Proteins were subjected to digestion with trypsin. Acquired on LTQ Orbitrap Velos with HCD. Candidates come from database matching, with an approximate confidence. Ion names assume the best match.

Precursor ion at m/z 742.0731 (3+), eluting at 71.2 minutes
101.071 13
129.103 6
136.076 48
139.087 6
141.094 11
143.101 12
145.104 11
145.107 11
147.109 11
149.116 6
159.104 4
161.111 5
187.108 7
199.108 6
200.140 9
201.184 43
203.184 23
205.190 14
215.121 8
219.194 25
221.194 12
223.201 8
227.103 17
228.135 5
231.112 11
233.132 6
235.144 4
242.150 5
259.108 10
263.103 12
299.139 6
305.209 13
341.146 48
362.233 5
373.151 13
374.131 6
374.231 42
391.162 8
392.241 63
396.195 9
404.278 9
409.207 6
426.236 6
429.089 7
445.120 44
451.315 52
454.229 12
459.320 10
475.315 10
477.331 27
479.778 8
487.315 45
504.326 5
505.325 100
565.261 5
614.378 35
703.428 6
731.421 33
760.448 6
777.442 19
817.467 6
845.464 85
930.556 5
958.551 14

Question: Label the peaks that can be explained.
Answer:
y1 +K(+304.21): 451.315
y2 +Y: 614.378
y3 +Y: 777.442
b1 +(+304.21)-S: 392.241
b2 +L: 505.325
b4 +PE: 731.421
b5 +N: 845.464
b6 +I: 958.551
b2-H2O: 487.315
a2: 477.331
a4: 703.428
a5: 817.467
a6: 930.556
PE-CO internal: 199.108
NI-CO internal: 200.140
PE internal: 227.103
NI internal: 228.135
IQ internal: 242.150
FD internal: 263.103
PEN internal: 341.146
QFD internal: 391.162
LPEN internal: 454.229
Q immonium: 101.071
Y immonium: 136.076
cleaved tag: 305.209

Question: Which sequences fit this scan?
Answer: (+304.21)-SLPENIQFDVYYK(+304.21) (prob. 99%)